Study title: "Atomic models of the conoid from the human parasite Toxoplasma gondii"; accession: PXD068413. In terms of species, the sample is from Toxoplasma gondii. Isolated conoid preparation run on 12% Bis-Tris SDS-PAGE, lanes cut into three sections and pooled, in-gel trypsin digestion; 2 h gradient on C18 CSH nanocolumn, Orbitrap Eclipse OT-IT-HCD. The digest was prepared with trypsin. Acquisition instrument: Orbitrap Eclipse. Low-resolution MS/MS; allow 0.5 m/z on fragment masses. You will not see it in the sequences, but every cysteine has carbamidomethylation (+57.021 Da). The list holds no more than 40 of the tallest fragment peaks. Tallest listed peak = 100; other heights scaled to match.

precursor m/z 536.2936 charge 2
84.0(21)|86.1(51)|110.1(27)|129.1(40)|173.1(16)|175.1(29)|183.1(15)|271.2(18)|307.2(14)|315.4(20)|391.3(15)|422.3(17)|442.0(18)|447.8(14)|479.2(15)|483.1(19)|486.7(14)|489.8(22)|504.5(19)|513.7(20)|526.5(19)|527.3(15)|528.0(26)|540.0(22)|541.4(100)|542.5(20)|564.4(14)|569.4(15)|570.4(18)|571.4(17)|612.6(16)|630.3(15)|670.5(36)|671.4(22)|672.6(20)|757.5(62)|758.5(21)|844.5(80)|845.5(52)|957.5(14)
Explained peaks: 541.4: y5, 844.5: y8, 757.5: y7, 845.5: y8 isotope, 129.1: b2, 670.5: y6, 175.1: y1, 758.5: y7 isotope, 542.5: y5 isotope, 315.4: b4, 271.2: y5++
Peptide: AGVSSEPVAVR (prob. 99%)
Modified residues: none | Theoretical neutral mass: 1070.5720 Da | Mass error: +0.6 ppm | Bonds covered: 6 of 10 | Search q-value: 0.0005 | From protein: Rhoptry kinase family protein ROP20 (ROP20, A0A125YSX4) | Residues: 260-270 | Protein's organism: Toxoplasma gondii | Observed mass: 1070.573 Da